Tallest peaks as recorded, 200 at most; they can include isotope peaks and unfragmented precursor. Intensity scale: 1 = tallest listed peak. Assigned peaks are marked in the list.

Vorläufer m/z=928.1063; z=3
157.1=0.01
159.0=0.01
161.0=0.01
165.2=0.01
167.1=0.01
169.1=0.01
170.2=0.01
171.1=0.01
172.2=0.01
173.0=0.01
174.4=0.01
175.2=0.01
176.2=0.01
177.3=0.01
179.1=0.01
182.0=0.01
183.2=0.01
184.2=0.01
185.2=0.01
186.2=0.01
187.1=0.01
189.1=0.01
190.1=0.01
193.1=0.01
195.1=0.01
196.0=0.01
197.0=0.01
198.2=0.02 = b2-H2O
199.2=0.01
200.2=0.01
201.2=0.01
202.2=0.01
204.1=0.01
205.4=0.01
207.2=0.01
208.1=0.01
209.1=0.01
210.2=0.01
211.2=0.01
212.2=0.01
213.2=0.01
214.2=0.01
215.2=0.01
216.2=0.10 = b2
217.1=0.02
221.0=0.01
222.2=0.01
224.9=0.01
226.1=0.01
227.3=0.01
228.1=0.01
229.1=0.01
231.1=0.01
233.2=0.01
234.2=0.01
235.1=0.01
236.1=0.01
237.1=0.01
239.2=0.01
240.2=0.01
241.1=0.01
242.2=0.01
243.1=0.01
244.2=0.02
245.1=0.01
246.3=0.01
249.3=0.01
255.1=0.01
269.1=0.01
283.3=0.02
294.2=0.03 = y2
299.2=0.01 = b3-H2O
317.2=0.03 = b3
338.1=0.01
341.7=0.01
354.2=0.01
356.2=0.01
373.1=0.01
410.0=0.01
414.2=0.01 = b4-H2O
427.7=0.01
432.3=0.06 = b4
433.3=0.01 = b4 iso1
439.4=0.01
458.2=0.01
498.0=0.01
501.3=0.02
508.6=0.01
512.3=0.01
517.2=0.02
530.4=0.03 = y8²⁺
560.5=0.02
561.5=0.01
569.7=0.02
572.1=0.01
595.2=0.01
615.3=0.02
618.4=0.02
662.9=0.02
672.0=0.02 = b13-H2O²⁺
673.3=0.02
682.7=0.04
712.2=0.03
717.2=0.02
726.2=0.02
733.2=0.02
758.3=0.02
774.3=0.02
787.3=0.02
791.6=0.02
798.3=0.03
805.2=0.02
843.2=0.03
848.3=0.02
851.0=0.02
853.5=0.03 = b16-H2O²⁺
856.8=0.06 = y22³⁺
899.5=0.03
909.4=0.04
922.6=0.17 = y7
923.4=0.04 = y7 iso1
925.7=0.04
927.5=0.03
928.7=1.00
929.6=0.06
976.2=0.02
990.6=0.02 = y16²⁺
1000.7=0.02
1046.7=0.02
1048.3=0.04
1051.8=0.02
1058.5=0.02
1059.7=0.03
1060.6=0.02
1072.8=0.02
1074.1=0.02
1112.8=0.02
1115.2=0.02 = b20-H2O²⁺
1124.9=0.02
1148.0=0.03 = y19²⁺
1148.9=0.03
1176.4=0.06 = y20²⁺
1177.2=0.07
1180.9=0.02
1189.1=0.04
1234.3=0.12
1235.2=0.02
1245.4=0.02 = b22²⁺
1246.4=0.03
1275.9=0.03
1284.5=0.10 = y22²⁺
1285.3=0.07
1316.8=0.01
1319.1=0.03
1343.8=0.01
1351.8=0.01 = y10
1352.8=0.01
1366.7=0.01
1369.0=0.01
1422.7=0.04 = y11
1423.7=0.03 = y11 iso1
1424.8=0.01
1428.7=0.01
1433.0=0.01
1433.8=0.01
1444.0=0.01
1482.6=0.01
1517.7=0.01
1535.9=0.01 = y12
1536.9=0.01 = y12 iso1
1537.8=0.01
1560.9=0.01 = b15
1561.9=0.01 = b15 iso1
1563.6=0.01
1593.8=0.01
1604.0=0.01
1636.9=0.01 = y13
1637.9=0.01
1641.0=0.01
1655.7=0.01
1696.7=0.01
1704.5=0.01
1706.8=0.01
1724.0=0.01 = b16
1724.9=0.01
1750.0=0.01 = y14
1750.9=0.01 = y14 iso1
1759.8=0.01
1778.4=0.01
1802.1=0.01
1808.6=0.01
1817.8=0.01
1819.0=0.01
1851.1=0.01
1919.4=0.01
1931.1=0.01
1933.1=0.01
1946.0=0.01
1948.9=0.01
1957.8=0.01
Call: SKTN(deam)GAENETLTLAEYHEQEEIFK
How sure: likely
Not ruled out: SKTNGAEN(deam)ETLTLAEYHEQEEIFK [long shot]
Measured neutral mass: 2781.297 Da

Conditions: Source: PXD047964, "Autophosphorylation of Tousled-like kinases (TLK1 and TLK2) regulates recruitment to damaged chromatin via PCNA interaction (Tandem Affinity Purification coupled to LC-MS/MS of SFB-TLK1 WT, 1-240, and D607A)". Taxon: Homo sapiens. Experimental condition: strain: HEK293T; material: cells; treatment: tandem affinity purification with SFB-TLK1 bait; extract: streptavidin and S-protein affinity purified complexes. The protease used was trypsin. Instrument of acquisition: Orbitrap Fusion Lumos. Low-resolution MS/MS; allow 0.5 m/z on fragment masses.